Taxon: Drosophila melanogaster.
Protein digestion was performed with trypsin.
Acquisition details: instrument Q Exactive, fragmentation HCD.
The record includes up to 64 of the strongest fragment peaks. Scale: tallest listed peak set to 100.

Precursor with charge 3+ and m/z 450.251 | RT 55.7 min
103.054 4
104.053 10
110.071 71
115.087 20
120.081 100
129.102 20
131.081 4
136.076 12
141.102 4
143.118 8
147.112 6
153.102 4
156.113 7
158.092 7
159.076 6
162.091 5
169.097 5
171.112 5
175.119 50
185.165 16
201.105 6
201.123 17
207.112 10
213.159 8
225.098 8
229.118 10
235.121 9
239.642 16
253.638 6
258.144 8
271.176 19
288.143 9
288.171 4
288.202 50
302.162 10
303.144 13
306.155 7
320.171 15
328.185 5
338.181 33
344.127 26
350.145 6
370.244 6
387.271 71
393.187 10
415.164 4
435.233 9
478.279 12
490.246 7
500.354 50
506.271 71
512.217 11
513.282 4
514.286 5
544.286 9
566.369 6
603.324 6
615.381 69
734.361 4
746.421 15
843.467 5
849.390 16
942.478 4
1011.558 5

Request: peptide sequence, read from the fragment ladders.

Precursor at m/z 450.251 and 3+, hence neutral mass 1347.731 Da.

y series, read from the C-terminus, beginning at water plus a proton (19.018):
y1 175.119: +156.101 = R
y2 288.202: +113.083 = L/I
y3 387.271: +99.069 = V
y4 500.354: +113.083 = L/I
y5 615.381: +115.027 = D
y6 746.421: +131.040 = M
y7 843.467: +97.046 = P
y9 1011.558: +168.091 = a gap consistent with A + P
Step from the last y ion to MH+: 337.18 = an open gap

b ladder, starting at 1.007 for a proton, read from the N-terminus:
b2 201.123: +200.116 = a gap consistent with L/I + S, or T + V
b3 338.181: +137.058 = H
b4 435.233: +97.052 = P
b5 506.271: +71.038 = A
b6 603.324: +97.053 = P
b7 734.361: +131.037 = M
b8 849.390: +115.029 = D

Together the steps give {200.116}HPAPMDLVLR, with each open stretch written as its mass. L stands for leucine or isoleucine, which have the same mass.

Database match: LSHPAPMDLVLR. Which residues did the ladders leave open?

LS accounts for the 200.116 gap (calc. 200.116).
Whole peptide: calculated 1347.733 Da, measured 1347.731.

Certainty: secure, 99%
Fragment assignments: imm M = 104.053; imm H = 110.071; int PA-28 = 141.102; y1-17 = 158.092; int PA = 169.097; y1 = 175.119; int LV-28 = 185.165; b2 = 201.123; int LV = 213.159; int SH = 225.098; int DL = 229.118; b5^2 = 253.638; y2-17 = 271.176; y2 = 288.202; b6^2 = 302.162; int HPA = 306.155; b3-18 = 320.171; int DLV = 328.185; b3 = 338.181; int PMD = 344.127; y3-17 = 370.244; y3 = 387.271; int SHPA = 393.187; int APMD = 415.164; b4 = 435.233; a5 = 478.279; y4 = 500.354; b5 = 506.271; int PAPMD = 512.217; b6 = 603.324; y5 = 615.381; b7 = 734.361; y6 = 746.421; y7 = 843.467; b8 = 849.390; y9 = 1011.558